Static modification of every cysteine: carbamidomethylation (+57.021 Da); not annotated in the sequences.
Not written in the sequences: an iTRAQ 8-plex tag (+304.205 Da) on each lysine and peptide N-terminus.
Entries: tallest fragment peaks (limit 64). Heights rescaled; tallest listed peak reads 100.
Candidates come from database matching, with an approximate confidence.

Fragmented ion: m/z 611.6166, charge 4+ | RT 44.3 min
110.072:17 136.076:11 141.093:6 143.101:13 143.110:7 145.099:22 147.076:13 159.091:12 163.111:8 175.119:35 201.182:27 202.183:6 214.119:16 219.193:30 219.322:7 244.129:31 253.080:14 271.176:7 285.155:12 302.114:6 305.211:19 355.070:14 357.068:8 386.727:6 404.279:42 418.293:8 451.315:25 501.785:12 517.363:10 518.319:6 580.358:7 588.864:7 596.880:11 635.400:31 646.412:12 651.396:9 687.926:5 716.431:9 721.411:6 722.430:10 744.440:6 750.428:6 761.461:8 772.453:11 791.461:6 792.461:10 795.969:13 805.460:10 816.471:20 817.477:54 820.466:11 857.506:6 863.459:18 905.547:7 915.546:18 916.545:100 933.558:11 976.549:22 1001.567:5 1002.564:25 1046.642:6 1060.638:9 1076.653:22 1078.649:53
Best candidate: KIVENVTESIAAEK - fairly confident
PTMs: only the fixed ones
Precursor error: -3.6 ppm
Explained intensity: 12%
Bond coverage: 7 of 13
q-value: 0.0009
From protein: Clu domain-containing protein (C7M84_025309, A0A3R7MN88)
Location: 646-659
Taxon: Penaeus vannamei
Precursor neutral mass: 2442.437 Da
Marked peaks: y1 at 451.315, y2 at 580.358, y3 at 651.396, y4 at 722.430, b5^2+ at 596.880, b6^2+ at 646.412, b8^2+ at 761.461, b7-H2O^2+ at 687.926, b9-H2O^2+ at 795.969, whole tag at 305.211

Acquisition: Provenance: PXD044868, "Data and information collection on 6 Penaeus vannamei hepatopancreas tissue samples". In terms of species, the sample is from Penaeus vannamei. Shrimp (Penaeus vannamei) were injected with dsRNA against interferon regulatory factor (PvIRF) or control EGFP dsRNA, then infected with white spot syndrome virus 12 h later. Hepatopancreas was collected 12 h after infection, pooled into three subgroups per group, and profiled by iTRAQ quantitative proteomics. Recorded for this sample: material: hepatopancreas; treatment: white spot syndrome virus infection; time: 12 h post infection. Peptides were generated by digestion with trypsin. Instrument | Q Exactive HF.